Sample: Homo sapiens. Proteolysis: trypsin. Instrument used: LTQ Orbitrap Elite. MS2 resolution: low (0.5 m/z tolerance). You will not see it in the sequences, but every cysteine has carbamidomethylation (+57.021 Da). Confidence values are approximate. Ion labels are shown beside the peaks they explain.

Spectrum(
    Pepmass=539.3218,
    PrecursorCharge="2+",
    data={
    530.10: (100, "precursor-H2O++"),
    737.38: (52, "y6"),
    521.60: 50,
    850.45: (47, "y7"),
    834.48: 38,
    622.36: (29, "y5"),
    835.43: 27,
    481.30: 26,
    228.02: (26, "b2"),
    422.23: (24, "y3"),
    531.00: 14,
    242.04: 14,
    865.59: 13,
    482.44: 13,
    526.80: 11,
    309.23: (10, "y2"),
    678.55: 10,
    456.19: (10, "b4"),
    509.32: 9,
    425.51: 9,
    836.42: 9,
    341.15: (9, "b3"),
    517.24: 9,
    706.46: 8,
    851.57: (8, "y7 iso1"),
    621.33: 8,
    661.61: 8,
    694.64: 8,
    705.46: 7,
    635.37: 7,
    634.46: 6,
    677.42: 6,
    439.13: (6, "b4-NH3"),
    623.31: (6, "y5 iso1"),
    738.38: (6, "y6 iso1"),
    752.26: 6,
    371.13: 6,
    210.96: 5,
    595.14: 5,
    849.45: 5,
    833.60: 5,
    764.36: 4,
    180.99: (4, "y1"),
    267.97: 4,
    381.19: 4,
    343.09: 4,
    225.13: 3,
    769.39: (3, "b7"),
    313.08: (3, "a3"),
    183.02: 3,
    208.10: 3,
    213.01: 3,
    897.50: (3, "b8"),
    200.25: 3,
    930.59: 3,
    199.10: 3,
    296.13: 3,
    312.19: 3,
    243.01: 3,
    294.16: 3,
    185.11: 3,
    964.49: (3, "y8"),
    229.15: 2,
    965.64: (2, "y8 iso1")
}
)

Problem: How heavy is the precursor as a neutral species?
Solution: The calculation (m/z − 1.00728) × 2 returns 1076.629 Da.

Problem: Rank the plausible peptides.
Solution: LNIDSIIQR(+6), 99%

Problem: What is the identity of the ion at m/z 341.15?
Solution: Identity of m/z 341.15: b3 - the first 3 residues (LNI), charge 1+.

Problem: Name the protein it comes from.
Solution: Serine/threonine-protein phosphatase PP1-gamma catalytic subunit (PPP1CC, P36873), residues 7 to 15.

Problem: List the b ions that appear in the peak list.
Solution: b2, b3, b4, b7 and b8.